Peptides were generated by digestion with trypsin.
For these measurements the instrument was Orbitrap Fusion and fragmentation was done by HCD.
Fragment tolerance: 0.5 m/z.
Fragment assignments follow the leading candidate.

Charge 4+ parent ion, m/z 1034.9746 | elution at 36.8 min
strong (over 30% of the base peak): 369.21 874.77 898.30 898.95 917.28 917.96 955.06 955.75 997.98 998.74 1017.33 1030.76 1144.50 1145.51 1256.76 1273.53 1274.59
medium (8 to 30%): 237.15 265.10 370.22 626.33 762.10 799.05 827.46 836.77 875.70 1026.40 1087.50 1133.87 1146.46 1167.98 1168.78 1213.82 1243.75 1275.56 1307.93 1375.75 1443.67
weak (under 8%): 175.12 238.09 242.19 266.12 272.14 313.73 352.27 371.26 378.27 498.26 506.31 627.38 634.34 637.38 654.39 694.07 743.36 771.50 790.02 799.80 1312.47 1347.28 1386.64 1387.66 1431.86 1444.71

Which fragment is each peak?
175.12 [y1]; 237.15 [a2]; 265.10 [b2]; 272.14 [y2]; 313.73 [y5^2]; 352.27 [y3-NH3]; 369.21 [y3]; 370.22 [y3 isotope]; 378.27 [b3]; 498.26 [y4]; 506.31 [b4]; 626.33 [y5]; 627.38 [y5 isotope]; 634.34 [b5]; 743.36 [a6]; 762.10 [b13^2]; 771.50 [b6]; 799.05 [b20^3]; 836.77 [b21^3]; 874.77 [b22^3]; 898.30 [b23^3]; 917.28 [b24^3]; 955.06 [b16^2 or b25^3]; 997.98 [b26^3]; 1030.76 [precursor-H2O^4]; 1133.87 [b19^2 or b31^3]; 1168.78 [y32^3]; 1243.75 [y23^2]; 1307.93 [y24^2]; 1431.86 [b25^2]

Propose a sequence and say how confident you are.
1. TYLQQHEETPASHEKEGYHQLNAGIEGCCSGIQEPPR (prob. 99%)

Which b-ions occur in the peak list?
b2, b3, b4, b5, b6, b13, b20, b21, b22, b23, b24, b25 and b26.

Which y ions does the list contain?
y1, y2, y3, y4, y5, y23, y24 and y32.